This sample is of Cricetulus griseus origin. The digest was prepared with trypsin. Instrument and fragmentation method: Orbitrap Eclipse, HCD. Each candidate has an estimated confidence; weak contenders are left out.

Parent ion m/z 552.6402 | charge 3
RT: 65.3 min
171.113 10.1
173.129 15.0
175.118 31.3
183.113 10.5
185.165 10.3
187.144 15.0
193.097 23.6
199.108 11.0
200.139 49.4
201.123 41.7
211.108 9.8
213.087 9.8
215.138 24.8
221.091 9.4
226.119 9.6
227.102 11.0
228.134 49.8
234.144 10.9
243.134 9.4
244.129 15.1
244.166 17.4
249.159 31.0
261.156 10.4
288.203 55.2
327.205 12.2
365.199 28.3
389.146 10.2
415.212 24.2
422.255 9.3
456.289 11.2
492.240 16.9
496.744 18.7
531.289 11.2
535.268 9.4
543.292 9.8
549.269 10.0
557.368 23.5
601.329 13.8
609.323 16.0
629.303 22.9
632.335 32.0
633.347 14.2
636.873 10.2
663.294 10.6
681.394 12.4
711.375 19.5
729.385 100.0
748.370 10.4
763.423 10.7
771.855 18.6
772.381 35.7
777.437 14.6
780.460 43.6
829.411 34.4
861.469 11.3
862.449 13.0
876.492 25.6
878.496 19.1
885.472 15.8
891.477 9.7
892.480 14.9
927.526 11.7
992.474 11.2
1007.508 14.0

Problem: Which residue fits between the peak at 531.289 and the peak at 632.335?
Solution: The separation is 101.046, consistent with threonine (T) at residue mass 101.048.

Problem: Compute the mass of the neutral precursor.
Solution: With 1.00728 as the proton mass, (m/z − 1.00728) × 3 = 1654.899 Da.

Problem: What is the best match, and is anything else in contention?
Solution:
1. VQVKPEVFPTQDIR | 99%

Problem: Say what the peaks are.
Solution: 729.385 [y6]; 288.203 [y2]; 228.134 [b2]; 200.139 [a2]; 780.460 [b7]; 632.335 [y5]; 175.118 [y1]; 365.199 [y6^2]; 711.375 [y6-H2O]; 681.394 [b6]; 327.205 [b3]; 927.526 [b8]; 531.289 [y4]; 763.423 [b7-NH3]; 211.108 [b2-NH3]

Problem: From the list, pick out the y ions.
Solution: y1, y2, y4, y5 and y6.

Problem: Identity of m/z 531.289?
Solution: That's y4 at m/z 531.289, in other words the last 4 residues (QDIR), charge 1+.

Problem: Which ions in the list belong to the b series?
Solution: b2, b3, b6, b7 and b8.